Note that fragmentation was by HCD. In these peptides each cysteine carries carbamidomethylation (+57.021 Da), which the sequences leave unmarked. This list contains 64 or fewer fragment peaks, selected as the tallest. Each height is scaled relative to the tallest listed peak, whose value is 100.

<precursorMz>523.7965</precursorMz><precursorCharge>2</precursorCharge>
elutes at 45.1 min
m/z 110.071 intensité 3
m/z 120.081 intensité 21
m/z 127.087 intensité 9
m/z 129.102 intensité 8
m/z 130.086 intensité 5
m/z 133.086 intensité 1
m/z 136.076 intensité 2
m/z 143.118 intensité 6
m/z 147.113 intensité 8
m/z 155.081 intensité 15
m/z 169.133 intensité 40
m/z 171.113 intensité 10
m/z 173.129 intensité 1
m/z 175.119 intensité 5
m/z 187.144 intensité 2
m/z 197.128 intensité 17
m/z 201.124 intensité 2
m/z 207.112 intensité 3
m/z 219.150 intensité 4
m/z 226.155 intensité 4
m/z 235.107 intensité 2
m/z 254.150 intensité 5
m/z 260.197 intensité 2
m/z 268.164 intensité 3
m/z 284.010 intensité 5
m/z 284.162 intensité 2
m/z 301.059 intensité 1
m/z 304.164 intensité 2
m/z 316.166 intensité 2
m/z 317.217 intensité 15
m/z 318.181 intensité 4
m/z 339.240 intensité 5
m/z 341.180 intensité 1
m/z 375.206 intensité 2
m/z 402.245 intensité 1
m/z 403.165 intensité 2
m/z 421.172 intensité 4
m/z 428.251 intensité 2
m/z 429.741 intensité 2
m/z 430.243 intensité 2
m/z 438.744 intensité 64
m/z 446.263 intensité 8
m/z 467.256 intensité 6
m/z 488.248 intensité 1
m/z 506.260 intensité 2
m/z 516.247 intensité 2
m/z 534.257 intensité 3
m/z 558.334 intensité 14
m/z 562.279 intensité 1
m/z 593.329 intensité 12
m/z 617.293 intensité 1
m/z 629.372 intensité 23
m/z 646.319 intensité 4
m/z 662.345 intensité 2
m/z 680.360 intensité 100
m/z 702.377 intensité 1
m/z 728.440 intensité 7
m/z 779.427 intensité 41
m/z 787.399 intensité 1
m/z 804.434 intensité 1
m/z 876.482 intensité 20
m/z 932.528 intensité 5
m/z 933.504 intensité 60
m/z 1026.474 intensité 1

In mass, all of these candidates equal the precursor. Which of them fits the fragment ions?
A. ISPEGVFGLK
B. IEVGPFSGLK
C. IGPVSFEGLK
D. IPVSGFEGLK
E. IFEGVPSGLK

C
Ion matches (b and y): 8 for A, 6 for B, 14 for C, 8 for D and 6 for E.

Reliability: 0.99
Peak assignments: y1+ (147.113); y2+ (260.197); y3+ (317.217); y4+ (446.263); y5+ (593.329); y6+ (680.360); y7+ (779.427); y8+ (876.482); y8++ (438.744); y9+ (933.504); y9++ (467.256); b2+ (171.113); b3+ (268.164); b8+ (787.399); y1-H2O+ (129.102); y1-NH3+ (130.086); y4-H2O+ (428.251); y6-H2O+ (662.345); y8-H2O++ (429.741); a2+ (143.118); internal-GP-CO (127.087); internal-GP (155.081); internal-PV-CO (169.133); internal-PV (197.128); internal-SF-CO (207.112); internal-SF (235.107); internal-GPV (254.150); internal-PVS (284.162); internal-GPVS (341.180); internal-SFEG (421.172); internal-PVSFEG (617.293); immonium F (120.081); y8-H2O++ iso1 (430.243)